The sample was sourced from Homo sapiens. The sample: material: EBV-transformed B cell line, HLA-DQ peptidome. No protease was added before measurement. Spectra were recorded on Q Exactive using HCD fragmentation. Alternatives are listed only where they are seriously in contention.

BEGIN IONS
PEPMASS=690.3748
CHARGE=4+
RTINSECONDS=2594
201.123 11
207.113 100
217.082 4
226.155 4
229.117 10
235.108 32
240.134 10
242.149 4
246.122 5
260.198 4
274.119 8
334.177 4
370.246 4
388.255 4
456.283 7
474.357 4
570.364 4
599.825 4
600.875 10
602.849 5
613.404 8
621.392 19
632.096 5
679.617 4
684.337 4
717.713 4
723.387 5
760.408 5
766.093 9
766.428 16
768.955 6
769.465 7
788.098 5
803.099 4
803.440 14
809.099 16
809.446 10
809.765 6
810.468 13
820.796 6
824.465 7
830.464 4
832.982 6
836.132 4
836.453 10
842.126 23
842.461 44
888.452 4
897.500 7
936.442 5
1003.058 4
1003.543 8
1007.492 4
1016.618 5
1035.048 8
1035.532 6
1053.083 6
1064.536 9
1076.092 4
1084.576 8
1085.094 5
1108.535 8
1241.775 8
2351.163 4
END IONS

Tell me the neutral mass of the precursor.
2757.470 Da, i.e. (m/z − 1.00728) × 4.

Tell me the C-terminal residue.
Lysine, i.e. K.

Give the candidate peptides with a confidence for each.
* SFVEKVM[+15.9949]QEQGTHPKFQKPKQLK (0.99)

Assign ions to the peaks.
201.123 is int VE-CO, 207.113 is a2, 226.155 is int PK, 229.117 is int VE, 235.108 is b2, 242.149 is int QL, 260.198 is y2, 334.177 is b3, 370.246 is y3-H2O, 388.255 is y3, 456.283 is int VEKV, 613.404 is y5, 621.392 is y10++, 723.387 is y18+++, 766.093 is y19+++, 766.428 is y19+++ M+1, 768.955 is y13++, 809.099 is y20+++, 824.465 is y14-NH3++, 832.982 is y14++, 842.126 is y21+++, 842.461 is y21+++ M+1, 897.500 is y15++, 936.442 is b16-H2O++, 1003.058 is y17-CH4SO++, 1016.618 is y8, 1035.048 is y17++, 1064.536 is b18-H2O++, 1076.092 is y18-NH3++, 1084.576 is y18++, 1241.775 is y10